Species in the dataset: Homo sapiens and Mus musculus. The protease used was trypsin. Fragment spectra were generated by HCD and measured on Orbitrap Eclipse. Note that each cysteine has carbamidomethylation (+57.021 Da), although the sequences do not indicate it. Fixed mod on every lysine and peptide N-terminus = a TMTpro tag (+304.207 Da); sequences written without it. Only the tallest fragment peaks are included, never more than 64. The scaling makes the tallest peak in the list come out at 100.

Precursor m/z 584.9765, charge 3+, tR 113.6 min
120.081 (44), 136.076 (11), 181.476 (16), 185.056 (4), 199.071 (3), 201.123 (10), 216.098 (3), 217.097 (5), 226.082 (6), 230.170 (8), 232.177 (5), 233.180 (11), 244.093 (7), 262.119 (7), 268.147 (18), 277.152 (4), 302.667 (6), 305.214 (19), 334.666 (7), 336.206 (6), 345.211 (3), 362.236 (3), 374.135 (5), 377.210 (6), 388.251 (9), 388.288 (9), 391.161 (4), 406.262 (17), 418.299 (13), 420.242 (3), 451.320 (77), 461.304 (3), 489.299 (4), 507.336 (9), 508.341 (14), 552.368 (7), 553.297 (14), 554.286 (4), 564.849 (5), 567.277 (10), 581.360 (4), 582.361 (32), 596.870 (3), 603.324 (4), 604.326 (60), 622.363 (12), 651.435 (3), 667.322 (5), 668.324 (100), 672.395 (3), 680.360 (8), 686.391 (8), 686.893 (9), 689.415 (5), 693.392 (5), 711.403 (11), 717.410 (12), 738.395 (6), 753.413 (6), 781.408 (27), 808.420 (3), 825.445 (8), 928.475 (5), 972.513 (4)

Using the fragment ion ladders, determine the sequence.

Precursor record: m/z 584.9765 | charge 3+ | neutral mass 1751.908 Da.

y series read C-terminus first; origin at water plus a proton (19.018):
y1 451.320: +432.302 = K(+304.21)
y2 582.361: +131.041 = M
y3 711.403: +129.042 = E
y4 825.445: +114.042 = N
y5 972.513: +147.068 = F
Difference between MH+ and the last y ion: 780.40 = a gap, not read here

The b ions, taken from the N-terminus, build up from a proton (1.007):
b1 406.262: +405.255 = T with the terminal +304.21
b2 553.297: +147.035 = M(+15.99)
b3 668.324: +115.027 = D
b4 781.408: +113.084 = L/I
b5 928.475: +147.067 = F

Assigned peptide TM[Oxidation]DIFNEMK, theoretical mass 1751.908 Da. These steps cannot tell L from I.

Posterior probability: 0.99
Fragment assignments: b3 = 668.324, y1 = 451.320, b3-CH4SO = 604.326, F immonium = 120.081, y2 = 582.361, b4 = 781.408, cleaved tag = 305.214, b1 = 406.262, b2 = 553.297, b4-CH4SO = 717.410, y3 = 711.403, y4 = 825.445, int FN = 262.119, int NE = 244.093, int NE-H2O = 226.082, a4 = 753.413, y3-H2O = 693.392, b5 = 928.475, int FNE = 391.161, b2-CH4SO = 489.299, y5 = 972.513, int NE-CO = 216.098, y4-NH3 = 808.420